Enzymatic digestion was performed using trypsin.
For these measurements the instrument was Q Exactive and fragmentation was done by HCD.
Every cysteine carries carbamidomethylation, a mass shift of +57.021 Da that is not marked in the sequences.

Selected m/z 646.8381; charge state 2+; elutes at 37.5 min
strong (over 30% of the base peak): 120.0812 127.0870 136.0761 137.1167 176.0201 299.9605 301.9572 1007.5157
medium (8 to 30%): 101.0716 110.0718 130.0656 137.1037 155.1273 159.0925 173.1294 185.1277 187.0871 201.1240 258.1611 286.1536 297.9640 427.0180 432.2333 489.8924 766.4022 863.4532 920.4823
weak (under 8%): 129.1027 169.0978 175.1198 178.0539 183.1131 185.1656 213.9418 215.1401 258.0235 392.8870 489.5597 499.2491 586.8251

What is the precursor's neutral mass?
1291.662 Da, found by subtracting 1.00728 from the m/z and multiplying the difference by 2.

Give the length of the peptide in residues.
A total of 12 residues.

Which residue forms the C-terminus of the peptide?
R, arginine.

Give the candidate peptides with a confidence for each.
1) VWSGPPAVGQER(+10.01) | firm

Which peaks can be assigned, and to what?
immonium Q 101.0716; immonium W 159.0925; y1 185.1277; a2 258.1611; b2 286.1536; y8 2+ 432.2333; y4 499.2491; y7 766.4022; y8 863.4532; y9 920.4823; y10 1007.5157

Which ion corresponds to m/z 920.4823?
The identity of the m/z 920.4823 peak is y9: the last 9 residues (GPPAVGQER), charge 1+.

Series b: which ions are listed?
b2.

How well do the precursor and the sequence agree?
With a calculated m/z of 646.8347, the error comes to +5.3 ppm.

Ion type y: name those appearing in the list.
y1, y4, y7, y8, y9 and y10.